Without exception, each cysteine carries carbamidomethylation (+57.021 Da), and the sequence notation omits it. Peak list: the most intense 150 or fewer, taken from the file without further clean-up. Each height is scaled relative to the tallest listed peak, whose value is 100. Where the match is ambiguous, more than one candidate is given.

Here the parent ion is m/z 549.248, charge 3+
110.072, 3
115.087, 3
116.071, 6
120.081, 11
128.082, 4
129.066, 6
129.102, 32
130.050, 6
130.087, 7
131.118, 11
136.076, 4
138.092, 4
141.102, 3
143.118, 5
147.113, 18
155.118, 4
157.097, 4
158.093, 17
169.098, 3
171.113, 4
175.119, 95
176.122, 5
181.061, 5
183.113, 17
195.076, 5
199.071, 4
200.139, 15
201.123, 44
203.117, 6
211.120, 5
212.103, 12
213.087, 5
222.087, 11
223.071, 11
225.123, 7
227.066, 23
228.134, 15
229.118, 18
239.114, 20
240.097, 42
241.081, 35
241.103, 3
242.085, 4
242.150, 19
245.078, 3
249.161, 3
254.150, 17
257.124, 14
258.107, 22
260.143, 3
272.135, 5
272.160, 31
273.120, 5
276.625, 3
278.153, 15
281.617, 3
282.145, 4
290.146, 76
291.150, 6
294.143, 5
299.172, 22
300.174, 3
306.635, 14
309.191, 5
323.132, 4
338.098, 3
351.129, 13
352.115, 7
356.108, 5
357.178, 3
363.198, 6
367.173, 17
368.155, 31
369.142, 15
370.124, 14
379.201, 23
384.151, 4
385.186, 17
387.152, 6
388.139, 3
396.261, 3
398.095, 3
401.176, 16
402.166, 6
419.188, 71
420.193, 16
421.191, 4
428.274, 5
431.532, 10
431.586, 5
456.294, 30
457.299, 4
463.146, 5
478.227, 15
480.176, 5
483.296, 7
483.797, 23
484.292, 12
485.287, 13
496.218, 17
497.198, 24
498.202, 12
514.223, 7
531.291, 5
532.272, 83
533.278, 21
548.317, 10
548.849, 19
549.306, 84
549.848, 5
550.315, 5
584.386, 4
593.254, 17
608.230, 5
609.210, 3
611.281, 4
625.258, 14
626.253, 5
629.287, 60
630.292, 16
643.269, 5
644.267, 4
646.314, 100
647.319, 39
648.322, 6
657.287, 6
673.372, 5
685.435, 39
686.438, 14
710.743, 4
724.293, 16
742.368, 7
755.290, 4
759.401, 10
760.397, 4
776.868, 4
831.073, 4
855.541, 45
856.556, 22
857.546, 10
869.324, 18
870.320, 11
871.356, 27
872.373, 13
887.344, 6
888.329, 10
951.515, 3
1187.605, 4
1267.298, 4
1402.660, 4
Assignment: QQQEEEDLNLEDR, confident, 99%
Mods: none
Elemental formula: C65H104N20O30
Monoisotopic mass: 1644.7227 Da
Explained intensity: 51%
Cleavages seen: 10 of 12
Measured neutral mass: 1644.722 Da
Residues whose order the peaks leave open: E6-D7
Ion assignments:
175.119	y1+
290.146	y2+
419.188	y3+
532.272	y4+
646.314	y5+
759.401	y6+
421.191	y10+++
257.124	b2+
385.186	b3+
514.223	b4+
643.269	b5+
887.344	b7+
158.093	y1-NH3+
272.135	y2-H2O+
273.120	y2-NH3+
401.176	y3-H2O+
402.166	y3-NH3+
629.287	y5-NH3+
742.368	y6-NH3+
239.114	b2-H2O+
240.097	b2-NH3+
367.173	b3-H2O+
368.155	b3-NH3+
496.218	b4-H2O+
497.198	b4-NH3+
625.258	b5-H2O+
755.290	b6-NH3+
869.324	b7-H2O+
200.139	internal LN-CO
201.123	internal DL-CO
227.066	internal ED-H2O
228.134	internal LN
229.118	internal DL
245.078	internal ED
258.107	internal QE
357.178	internal NLE
369.142	internal QEE-H2O
387.152	internal QEE
176.122	y1+ iso1
241.103	b2-NH3+ iso1
291.150	y2+ iso1
420.193	y3+ iso1
498.202	b4-NH3+ iso1
533.278	y4+ iso1
630.292	y5-NH3+ iso1
644.267	b5+ iso1
647.319	y5+ iso1
648.322	y5+ iso2
870.320	b7-H2O+ iso1

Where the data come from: The sample comes from Homo sapiens. Enzymatic digestion was performed using trypsin. These are HCD spectra.